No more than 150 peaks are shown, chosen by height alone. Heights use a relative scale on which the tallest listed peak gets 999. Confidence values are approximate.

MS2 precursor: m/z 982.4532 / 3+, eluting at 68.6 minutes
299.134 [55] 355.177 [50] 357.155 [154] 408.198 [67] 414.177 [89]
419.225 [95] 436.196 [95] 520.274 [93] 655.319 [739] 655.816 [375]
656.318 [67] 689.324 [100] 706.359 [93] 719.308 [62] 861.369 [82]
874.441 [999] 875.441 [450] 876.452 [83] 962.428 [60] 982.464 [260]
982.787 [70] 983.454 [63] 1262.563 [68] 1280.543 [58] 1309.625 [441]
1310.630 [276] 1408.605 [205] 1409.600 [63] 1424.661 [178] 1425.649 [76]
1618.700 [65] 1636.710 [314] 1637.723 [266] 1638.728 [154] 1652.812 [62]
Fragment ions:
419.225  y5
520.274  y6 +T
706.359  y7 +W
874.441  y9 +PA
1309.625  y13
655.319  y13^2
1424.661  y14 +D
689.324  b6
861.369  b8 +GD
962.428  b9 +T
1408.605  b13
1636.710  b15 +ID
357.155  b3-H2O
414.177  b4-H2O
1618.700  b15-H2O
299.134  PNS internal
355.177  PAW internal
436.196  PNSH internal
655.816  y13^2+i
656.318  y13^2+2i
875.441  y9+i
876.452  y9+2i
1310.630  y13+i
1409.600  b13+i
1637.723  b15+i
1638.728  b15+2i
Suggested sequence: STWGKEGDTMSLDIDPNSHPAWTGGSAK
Assignment confidence: 90%
Other candidates: none in contention
Bond coverage: 10 of 27
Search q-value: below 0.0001
Protein match: Large ribosomal subunit protein bL31 (rpmE, A1B8V7)
Position in protein: 26-53
Taxon: Paracoccus denitrificans
Measured neutral mass: 2944.338 Da
Residues the ladder does not order: S1-E6, G7-D8, M10-D13, P16-H19, P20-A21, G24-K28

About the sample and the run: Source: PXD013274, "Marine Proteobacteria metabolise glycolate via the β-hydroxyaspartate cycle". Taxonomy: Paracoccus denitrificans PD1222. Sample details: strain: PD1222; material: cells; time: mid-exponential phase; extract: SDS lysate, tryptic peptides (SP3). Protease used: trypsin. MS used: Q Exactive.